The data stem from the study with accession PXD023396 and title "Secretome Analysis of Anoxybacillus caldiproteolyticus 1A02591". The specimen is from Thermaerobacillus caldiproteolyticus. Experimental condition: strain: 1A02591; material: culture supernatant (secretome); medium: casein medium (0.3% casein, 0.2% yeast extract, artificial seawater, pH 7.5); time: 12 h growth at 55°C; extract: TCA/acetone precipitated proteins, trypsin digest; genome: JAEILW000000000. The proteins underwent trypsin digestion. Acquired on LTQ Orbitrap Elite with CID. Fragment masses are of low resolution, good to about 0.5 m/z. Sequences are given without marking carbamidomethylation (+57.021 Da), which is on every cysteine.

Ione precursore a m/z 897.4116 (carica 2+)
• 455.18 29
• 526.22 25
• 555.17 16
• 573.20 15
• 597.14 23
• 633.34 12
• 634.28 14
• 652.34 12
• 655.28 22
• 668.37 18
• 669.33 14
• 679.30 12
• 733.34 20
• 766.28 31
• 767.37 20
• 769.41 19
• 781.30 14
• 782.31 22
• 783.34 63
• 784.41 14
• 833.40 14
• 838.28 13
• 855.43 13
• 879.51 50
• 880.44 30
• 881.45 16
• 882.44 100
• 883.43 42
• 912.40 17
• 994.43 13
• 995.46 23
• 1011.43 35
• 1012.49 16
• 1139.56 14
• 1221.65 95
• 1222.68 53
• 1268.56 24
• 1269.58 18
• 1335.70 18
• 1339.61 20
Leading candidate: EAEENPEIVQEAPHTT 99%
Theoretical neutral mass: 1792.8115 Da
Cleavages seen: 9 of 15
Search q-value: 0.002
Precursor neutral mass: 1792.809 Da
Residues whose order the peaks leave open: E1-E3, P6-E7, P13-T16
Interpreted peaks:
• 455.18 29 [y4]
• 526.22 25 [y5]
• 555.17 16 [b5-H2O]
• 573.20 15 [b5]
• 597.14 23 [none]
• 633.34 12 [none]
• 634.28 14 [none]
• 652.34 12 [b6-H2O]
• 655.28 22 [y6]
• 668.37 18 [y12++]
• 669.33 14 [none]
• 679.30 12 [none]
• 733.34 20 [y13++]
• 766.28 31 [y7-NH3]
• 767.37 20 [y7-NH3 isotope]
• 769.41 19 [none]
• 781.30 14 [b7-H2O]
• 782.31 22 [b7-NH3]
• 783.34 63 [y7]
• 784.41 14 [y7 isotope]
• 833.40 14 [none]
• 838.28 13 [none]
• 855.43 13 [none]
• 879.51 50 [none]
• 880.44 30 [none]
• 881.45 16 [none]
• 882.44 100 [y8]
• 883.43 42 [y8 isotope]
• 912.40 17 [b8]
• 994.43 13 [b9-NH3]
• 995.46 23 [y9]
• 1011.43 35 [b9]
• 1012.49 16 [b9 isotope]
• 1139.56 14 [b10]
• 1221.65 95 [y11]
• 1222.68 53 [y11 isotope]
• 1268.56 24 [b11]
• 1269.58 18 [b11 isotope]
• 1335.70 18 [y12]
• 1339.61 20 [b12]